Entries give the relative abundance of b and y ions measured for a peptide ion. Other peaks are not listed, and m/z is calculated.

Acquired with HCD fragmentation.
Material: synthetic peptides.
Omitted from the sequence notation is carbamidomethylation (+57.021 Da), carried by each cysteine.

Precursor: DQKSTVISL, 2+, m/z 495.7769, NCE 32
132.1019[42.99] "y1"
219.1339[100.00] "y2"
244.0928[11.00] "b2"
332.2180[4.00] "y3"
372.1878[5.00] "b3"
430.2296[4.00] "b8^2"
459.2198[5.00] "b4"
560.2675[9.00] "b5"
659.3359[46.00] "b6"
747.4611[2.00] "y7"
772.4199[13.00] "b7"
859.4520[4.00] "b8"

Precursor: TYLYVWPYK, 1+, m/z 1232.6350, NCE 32
147.1128[6.00] "y1"
265.1183[15.00] "b2"
310.1761[10.00] "y2"
378.2024[31.01] "b3"
407.2289[100.00] "y3"
541.2657[24.00] "b4"
593.3082[60.99] "y4"
640.3341[24.00] "b5"
692.3766[8.00] "y5"
826.4134[9.00] "b6"
855.4399[3.00] "y6"

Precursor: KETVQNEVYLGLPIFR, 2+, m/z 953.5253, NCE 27
175.1190[17.00] "y1"
258.1448[14.00] "b2"
322.1874[11.00] "y2"
359.1925[11.00] "b3"
435.2714[2.00] "y3"
458.2609[24.00] "b4"
532.3242[100.00] "y4"
586.3195[20.00] "b5"
645.4083[12.00] "y5"
700.3624[8.00] "b6"
702.4297[79.00] "y6"
724.8984[3.00] "y12^2"
815.5138[42.99] "y7"
829.4050[23.00] "b7"
889.4778[4.00] "y15^2"
928.4734[33.01] "b8"
978.5771[85.99] "y8"
1077.6455[49.00] "y9"
1091.5367[18.01] "b9"
1204.6208[32.01] "b10"
1206.6881[26.00] "y10"
1261.6423[9.00] "b11"
1320.7311[54.00] "y11"
1374.7263[39.99] "b12"
1448.7897[58.98] "y12"
1547.8580[18.99] "y13"
1584.8632[3.00] "b14"
1648.9058[25.00] "y14"
1731.9316[5.00] "b15"
1777.9484[9.00] "y15"

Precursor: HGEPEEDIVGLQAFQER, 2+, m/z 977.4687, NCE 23
175.1190[11.00] "y1"
195.0876[23.00] "b2"
324.1302[100.00] "b3"
550.2256[8.00] "b5"
650.3256[15.00] "y5"
679.2682[10.00] "b6"
778.3842[14.00] "y6"
794.2952[21.00] "b7"
815.9072[12.00] "y14^2"
880.4285[24.00] "y15^2"
907.3792[23.00] "b8"
908.9392[21.00] "y16^2"
948.4897[58.01] "y8"
1006.4476[42.99] "b9"
1047.5582[15.00] "y9"
1063.4691[8.00] "b10"
1160.6422[25.00] "y10"
1176.5531[9.00] "b11"
1275.6692[17.00] "y11"
1630.8071[83.01] "y14"

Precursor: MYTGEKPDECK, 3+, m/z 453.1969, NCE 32
147.1128[17.00] "y1"
295.1111[12.00] "b2"
307.1435[40.99] "y2"
324.6365[7.00] "y5^2"
388.6840[11.00] "y6^2"
396.1588[2.00] "b3"
436.1860[15.00] "y3"
453.2053[4.00] "y7^2"
481.7160[29.00] "y8^2"
532.2399[77.00] "y9^2"
551.2130[10.00] "y4"
613.7715[25.00] "y10^2"
648.2657[100.00] "y5"
776.3607[17.00] "y6"
905.4033[3.00] "y7"
962.4247[16.00] "y8"
1063.4724[5.00] "y9"

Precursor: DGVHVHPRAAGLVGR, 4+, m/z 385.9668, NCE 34
166.1080[8.00] "y3^2"
173.0557[5.00] "b2"
175.1190[34.01] "y1"
232.1404[100.00] "y2"
300.1596[2.00] "b8^3"
323.1588[2.00] "b6^2"
331.2088[79.98] "y3"
366.5248[1.00] "b11^3"
378.2281[2.00] "y11^3"
400.2485[4.00] "y8^2"
409.1830[15.00] "b4"
423.9144[43.99] "y12^3"
444.2929[3.00] "y4"
448.7749[77.98] "y9^2"
456.9372[3.00] "y13^3"
475.9444[6.00] "y14^3"
501.3144[3.00] "y5"
508.2514[7.00] "b5"
517.3043[52.00] "y10^2"
520.7728[8.00] "b10^2"
549.2836[31.01] "b11^2"
566.8385[37.01] "y11^2"
572.3515[5.00] "y6"
605.8256[3.00] "b12^2"
635.3680[9.00] "y12^2"
643.3886[4.00] "y7"
645.3104[2.00] "b6"
1097.5599[2.00] "b11"

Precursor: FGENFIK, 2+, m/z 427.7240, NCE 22
147.1128[15.00] "y1"
205.0972[21.00] "b2"
260.1969[6.00] "y2"
334.1397[4.00] "b3"
407.2653[3.00] "y3"
448.1827[4.00] "b4"
521.3082[10.00] "y4"
595.2511[4.00] "b5"
650.3508[30.00] "y5"
707.3723[100.00] "y6"

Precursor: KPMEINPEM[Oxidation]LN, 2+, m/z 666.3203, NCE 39
133.0608[73.00] "y1"
226.1550[12.00] "b2"
246.1448[31.01] "y2"
300.1647[1.00] "b5^2"
357.1955[20.00] "b3"
393.1802[7.00] "y3"
405.7126[5.00] "b7^2"
470.2339[4.00] "b8^2"
486.2381[16.00] "b4"
599.3221[26.00] "b5"
619.2756[6.00] "y5"
713.3651[100.00] "b6"
810.4178[3.00] "b7"
939.4604[28.00] "b8"
1086.4958[6.00] "b9"

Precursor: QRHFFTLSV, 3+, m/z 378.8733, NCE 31
118.0863[75.98] "y1"
205.1183[32.01] "y2"
211.6166[10.00] "b3^2"
285.1508[41.99] "b4^2"
358.6850[40.99] "b5^2"
409.2088[25.00] "b6^2"
422.2259[100.00] "b3"
569.2943[74.02] "b4"
716.3627[31.01] "b5"
817.4104[18.01] "b6"